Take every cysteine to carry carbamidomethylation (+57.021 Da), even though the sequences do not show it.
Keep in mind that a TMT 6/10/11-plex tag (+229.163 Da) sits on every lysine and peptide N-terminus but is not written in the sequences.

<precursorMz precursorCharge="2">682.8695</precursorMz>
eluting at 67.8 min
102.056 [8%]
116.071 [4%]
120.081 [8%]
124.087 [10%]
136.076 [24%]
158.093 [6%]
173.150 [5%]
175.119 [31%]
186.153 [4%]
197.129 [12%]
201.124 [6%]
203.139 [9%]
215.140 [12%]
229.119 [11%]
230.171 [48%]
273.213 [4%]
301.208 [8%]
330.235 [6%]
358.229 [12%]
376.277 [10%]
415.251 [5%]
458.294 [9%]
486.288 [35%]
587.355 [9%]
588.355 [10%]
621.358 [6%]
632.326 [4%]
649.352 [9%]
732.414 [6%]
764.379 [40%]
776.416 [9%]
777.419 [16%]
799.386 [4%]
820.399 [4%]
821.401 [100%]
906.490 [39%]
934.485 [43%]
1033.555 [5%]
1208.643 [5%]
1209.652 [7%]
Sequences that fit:
  AGQYDGLVELA, probability 0.99
PTMs: only the fixed ones
Chemical formula: C58[13C]4H98N13[15N]O20
Theoretical neutral mass: 1363.7186 Da
Precursor error: +4.3 ppm
Explained intensity: 71%
Bonds covered: 9 of 10
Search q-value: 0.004
Species: Mus musculus
Neutral mass: 1363.724 Da
Termini: one end was not made by the enzyme
Order taken from the database: L10-A11
Matched peaks: 102.056 [immonium E]; 136.076 [immonium Y]; 201.124 [internal-VE-CO]; 203.139 [y2+]; 229.119 [internal-VE]; 230.171 [tag ion]; 273.213 [a1+]; 301.208 [b1+]; 330.235 [a2+]; 358.229 [b2+]; 458.294 [a3+]; 486.288 [b3+]; 621.358 [a4+]; 632.326 [b4-NH3+]; 649.352 [b4+]; 764.379 [b5+]; 821.401 [b6+]; 906.490 [a7+]; 934.485 [b7+]; 1033.555 [b8+]

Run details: The sample was sourced from Mus musculus. Sample conditions: material: skeletal muscle. The digestion used trypsin. Acquired on Q Exactive HF.